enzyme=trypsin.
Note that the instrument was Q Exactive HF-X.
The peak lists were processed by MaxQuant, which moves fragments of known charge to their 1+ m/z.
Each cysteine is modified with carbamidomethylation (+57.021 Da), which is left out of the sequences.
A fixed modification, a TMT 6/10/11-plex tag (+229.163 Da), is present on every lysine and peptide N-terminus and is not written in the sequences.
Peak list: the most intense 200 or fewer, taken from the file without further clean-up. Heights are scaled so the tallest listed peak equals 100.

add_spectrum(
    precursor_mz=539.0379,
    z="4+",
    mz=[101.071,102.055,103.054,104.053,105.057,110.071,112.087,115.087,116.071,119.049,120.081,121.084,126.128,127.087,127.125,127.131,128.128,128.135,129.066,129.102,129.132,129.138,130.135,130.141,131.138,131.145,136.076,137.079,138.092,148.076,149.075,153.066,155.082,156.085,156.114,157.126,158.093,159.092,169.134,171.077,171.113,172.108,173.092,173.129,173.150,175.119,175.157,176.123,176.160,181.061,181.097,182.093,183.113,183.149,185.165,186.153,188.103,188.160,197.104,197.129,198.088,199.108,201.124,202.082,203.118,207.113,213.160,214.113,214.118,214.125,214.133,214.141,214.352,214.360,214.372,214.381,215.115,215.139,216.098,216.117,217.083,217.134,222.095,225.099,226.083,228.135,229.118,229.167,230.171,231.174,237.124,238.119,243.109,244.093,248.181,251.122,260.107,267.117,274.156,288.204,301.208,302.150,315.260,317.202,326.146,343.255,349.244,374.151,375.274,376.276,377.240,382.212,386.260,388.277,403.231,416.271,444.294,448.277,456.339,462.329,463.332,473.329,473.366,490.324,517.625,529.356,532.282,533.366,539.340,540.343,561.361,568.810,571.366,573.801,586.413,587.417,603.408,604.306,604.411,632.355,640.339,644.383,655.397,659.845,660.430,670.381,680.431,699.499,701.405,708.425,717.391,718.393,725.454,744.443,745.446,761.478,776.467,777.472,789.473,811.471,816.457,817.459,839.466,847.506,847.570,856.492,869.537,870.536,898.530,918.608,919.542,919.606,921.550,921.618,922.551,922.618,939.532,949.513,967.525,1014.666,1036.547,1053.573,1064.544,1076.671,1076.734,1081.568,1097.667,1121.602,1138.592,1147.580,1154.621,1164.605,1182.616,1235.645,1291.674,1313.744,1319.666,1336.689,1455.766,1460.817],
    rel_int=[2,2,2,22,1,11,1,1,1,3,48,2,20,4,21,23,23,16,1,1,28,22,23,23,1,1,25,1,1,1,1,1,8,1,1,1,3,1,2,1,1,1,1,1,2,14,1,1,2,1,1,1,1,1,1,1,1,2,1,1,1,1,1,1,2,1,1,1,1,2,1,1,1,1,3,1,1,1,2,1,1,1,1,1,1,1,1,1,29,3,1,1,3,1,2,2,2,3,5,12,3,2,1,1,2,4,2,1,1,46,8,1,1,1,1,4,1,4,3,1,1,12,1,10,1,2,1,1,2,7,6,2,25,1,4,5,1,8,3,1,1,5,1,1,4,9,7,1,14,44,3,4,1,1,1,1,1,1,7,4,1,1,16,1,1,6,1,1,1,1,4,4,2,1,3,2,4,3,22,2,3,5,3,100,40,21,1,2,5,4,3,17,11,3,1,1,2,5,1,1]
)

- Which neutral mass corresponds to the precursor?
  Using (m/z − 1.00728) × 4, the mass is 2152.122 Da.

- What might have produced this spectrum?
  LLDHMQNTPGFMYK
Estimated confidence: confident

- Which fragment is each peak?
  376.276 [y1], 670.381 [y3], 604.306 [y13+++], 343.255 [b1], 456.339 [b2], 571.366 [b3], 708.425 [b4], 839.466 [b5], 967.525 [b6], 1081.568 [b7], 1182.616 [b8], 640.339 [b9++], 1336.689 [b10], 949.513 [b6-H2O], 1064.544 [b7-NH3], 532.282 [b7-H2O++], 1164.605 [b8-H2O], 1319.666 [b10-NH3], 659.845 [b10-H2O++], 315.260 [a1], 680.431 [a4], 811.471 [a5], 939.532 [a6], 1053.573 [a7], 1154.621 [a8], 127.087 [int PG-CO], 155.082 [int PG], 171.113 [int TP-CO], 181.097 [int TP-H2O], 188.103 [int NT-CO], 198.088 [int NT-H2O], 199.108 [int TP], 201.124 [int LD-CO], 215.115 [int QN-CO], 216.098 [int NT], 229.118 [int LD], 243.109 [int QN], 260.107 [int MQ], 302.150 [int PGF], 374.151 [int MQN], 101.071 [imm Q], 104.053 [imm M], 110.071 [imm H], 120.081 [imm F], 136.076 [imm Y], 230.171 [whole tag], 126.128 [reporter ion], 127.125 [reporter ion], 127.131 [reporter ion], 128.128 [reporter ion], 128.135 [reporter ion], 129.132 [reporter ion], 129.138 [reporter ion], 130.135 [reporter ion], 130.141 [reporter ion], 131.138 [reporter ion], 131.145 [reporter ion], 105.057 [imm M iso1], 121.084 [imm F iso1], 137.079 [imm Y iso1], 156.085 [int PG iso1], 231.174 [whole tag iso1]

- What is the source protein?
  ATP-dependent RNA helicase DDX18 (DDX18, Q9NVP1), residues 312 to 325.

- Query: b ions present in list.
  b1, b2, b3, b4, b5, b6, b7, b8, b9 and b10.

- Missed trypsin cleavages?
  It has none.